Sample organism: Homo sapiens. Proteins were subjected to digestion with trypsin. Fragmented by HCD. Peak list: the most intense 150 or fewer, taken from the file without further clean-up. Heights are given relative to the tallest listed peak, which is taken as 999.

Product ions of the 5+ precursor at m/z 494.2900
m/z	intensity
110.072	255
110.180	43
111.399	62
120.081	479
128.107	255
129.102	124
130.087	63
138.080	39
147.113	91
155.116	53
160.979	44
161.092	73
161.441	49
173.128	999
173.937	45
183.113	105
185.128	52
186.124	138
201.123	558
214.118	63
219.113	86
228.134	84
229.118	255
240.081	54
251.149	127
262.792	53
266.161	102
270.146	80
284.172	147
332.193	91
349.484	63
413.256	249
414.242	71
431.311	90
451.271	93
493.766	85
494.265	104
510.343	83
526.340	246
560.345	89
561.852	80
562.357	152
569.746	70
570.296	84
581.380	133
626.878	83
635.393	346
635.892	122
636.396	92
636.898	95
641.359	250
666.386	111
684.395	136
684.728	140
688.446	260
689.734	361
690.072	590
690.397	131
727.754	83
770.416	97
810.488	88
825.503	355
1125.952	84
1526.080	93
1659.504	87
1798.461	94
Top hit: VTSIADRLNVEFALIHKERKK
Confidence: 0.99
Modified residues: none; Molecular formula: C110H187N33O31; Monoisotopic mass: 2466.4071 Da; Precursor error: +2.6 ppm; Intensity explained: 66%; Protein's organism: Homo sapiens; Order not fixed by the main ion series: V1-T2, S3-I4, A5-E11, F12-A13, R19-K20
Peak labels:
m/z 147.113: y1 +K
m/z 431.311: y3 +RK
m/z 560.345: y4 +E
m/z 688.446: y5 +K
m/z 825.503: y6 +H
m/z 413.256: y6(2+)
m/z 526.340: y8(2+) +LI
m/z 635.393: y10(2+) +FA
m/z 689.734: y17(3+)
m/z 201.123: b2 +VT
m/z 129.102: y1-H2O
m/z 130.087: y1-NH3
m/z 626.878: y10-NH3(2+)
m/z 183.113: b2-H2O
m/z 270.146: b3-H2O
m/z 173.128: a2
m/z 185.128: int(IA)
m/z 186.124: int(NV-CO)
m/z 214.118: int(NV)
m/z 219.113: int(FA)
m/z 228.134: int(LN)
m/z 229.118: int(VE)
m/z 251.149: int(IH)
m/z 266.161: int(HK)
m/z 110.072: immonium H
m/z 120.081: immonium F
m/z 635.892: y10(2+) 13C
m/z 636.396: y10(2+) 13C2
m/z 636.898: y10(2+) 13C3
m/z 690.072: y17(3+) 13C